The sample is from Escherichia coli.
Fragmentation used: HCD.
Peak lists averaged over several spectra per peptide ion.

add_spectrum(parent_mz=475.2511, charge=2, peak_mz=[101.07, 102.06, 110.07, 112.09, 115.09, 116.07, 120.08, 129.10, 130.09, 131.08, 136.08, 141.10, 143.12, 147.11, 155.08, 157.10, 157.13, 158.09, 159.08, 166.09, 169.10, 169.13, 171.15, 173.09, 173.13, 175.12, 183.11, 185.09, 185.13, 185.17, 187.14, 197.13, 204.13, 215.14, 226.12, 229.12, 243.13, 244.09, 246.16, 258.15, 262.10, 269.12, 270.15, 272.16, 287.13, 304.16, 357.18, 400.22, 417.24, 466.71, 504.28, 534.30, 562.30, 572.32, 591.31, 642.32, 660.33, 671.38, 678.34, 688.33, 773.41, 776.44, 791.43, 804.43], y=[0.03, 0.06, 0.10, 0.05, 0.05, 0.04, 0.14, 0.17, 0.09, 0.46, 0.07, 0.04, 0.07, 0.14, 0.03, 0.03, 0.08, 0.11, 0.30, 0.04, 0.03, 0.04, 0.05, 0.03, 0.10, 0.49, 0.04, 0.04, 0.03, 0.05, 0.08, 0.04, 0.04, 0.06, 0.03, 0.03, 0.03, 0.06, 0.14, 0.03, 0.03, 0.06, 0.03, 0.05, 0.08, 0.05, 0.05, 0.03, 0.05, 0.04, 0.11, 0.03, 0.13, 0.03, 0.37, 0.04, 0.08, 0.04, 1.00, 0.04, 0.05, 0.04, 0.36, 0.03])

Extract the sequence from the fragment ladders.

Since the precursor at m/z 475.2511 has charge 2+, its neutral mass is 948.488 Da.

Take water plus a proton (19.018) as the start and read the y series from the C-terminus:
y1 175.12: +156.10 = R
y2 304.16: +129.04 = E
y3 417.24: +113.08 = L/I
y4 504.28: +87.04 = S
y5 591.31: +87.03 = S
y6 678.34: +87.03 = S
y7 791.43: +113.09 = L/I
The last y ion falls 158.06 short of MH+, which corresponds to possibly A + S, or G + T (order not shown)

b series, reading in from the N-terminus, initial value a proton (1.007):
b2 159.08: +158.07 = possibly A + S, or G + T (order not shown)
b3 272.16: +113.08 = L/I

Together the steps give {158.07}LSSSLER, with each open stretch written as its mass. I and L are not distinguished.

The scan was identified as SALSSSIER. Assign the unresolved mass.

- SA: calculated 158.069, observed 158.07
Whole peptide: calculated 948.488 Da, measured 948.488.

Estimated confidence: high
Interpreted peaks: 102.06 imm. E | 112.09 imm. R-NH3 | 131.08 a2 | 157.13 int(AL-CO) | 158.09 y1-NH3 | 159.08 b2 | 175.12 y1 | 185.13 int(AL) | 215.14 int(IE-CO) | 243.13 int(IE) | 244.09 int(SSS-H2O) | 262.10 int(SSS) | 272.16 b3 | 287.13 y2-NH3 | 304.16 y2 | 400.22 y3-NH3 | 417.24 y3 | 504.28 y4 | 591.31 y5 | 660.33 y6-H2O | 678.34 y6 | 773.41 y7-H2O | 791.43 y7